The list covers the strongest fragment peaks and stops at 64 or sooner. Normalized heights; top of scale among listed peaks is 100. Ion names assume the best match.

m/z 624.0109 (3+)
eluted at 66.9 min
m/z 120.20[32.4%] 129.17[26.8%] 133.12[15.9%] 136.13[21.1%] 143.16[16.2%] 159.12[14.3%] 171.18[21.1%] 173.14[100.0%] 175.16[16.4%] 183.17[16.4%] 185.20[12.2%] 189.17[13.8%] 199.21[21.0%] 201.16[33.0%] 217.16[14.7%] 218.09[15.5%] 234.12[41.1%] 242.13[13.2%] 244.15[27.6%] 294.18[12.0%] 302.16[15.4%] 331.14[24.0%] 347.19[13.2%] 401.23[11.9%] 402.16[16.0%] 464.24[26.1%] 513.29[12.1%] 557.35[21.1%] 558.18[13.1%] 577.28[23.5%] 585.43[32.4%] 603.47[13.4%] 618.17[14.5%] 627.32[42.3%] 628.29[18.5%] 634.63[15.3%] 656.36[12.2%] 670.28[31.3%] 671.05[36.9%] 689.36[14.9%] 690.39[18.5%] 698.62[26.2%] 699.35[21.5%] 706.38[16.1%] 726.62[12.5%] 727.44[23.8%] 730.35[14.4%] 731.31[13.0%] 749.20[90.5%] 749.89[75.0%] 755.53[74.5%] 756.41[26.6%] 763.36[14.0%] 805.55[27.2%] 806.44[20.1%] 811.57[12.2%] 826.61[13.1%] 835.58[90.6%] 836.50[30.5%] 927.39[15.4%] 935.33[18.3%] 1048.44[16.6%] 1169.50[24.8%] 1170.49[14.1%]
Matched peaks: 173.14 (a2+), 175.16 (y1+), 183.17 (b2-H2O+), 201.16 (b2+), 401.23 (y3+), 513.29 (b5-H2O+ or y4-NH3+), 585.43 (y9++), 618.17 (parent-H2O+++), 627.32 (y5+), 628.29 (y5+ iso1), 670.28 (y11++), 671.05 (b12++), 755.53 (y6+ or y13++), 835.58 (y14++), 1169.50 (y9+), 1170.49 (y9+ iso1)
Suggested sequence: TVC(cam)GLAVE(cam)DIKPELLR
Estimated probability: 35%
Other possibilities: TVC(cam)GLAVED(cam)IKPELLR (30%); TVC(cam)GLAVEDIK(cam)PELLR (5%); something else (30%)
Neutral mass: 1869.011 Da

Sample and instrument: Source organism: Exaiptasia diaphana. Enzyme used for proteolysis: trypsin. The mass spectrometer used was Orbitrap Fusion Lumos, with HCD as the fragmentation method. Fragment tolerance: 0.5 m/z.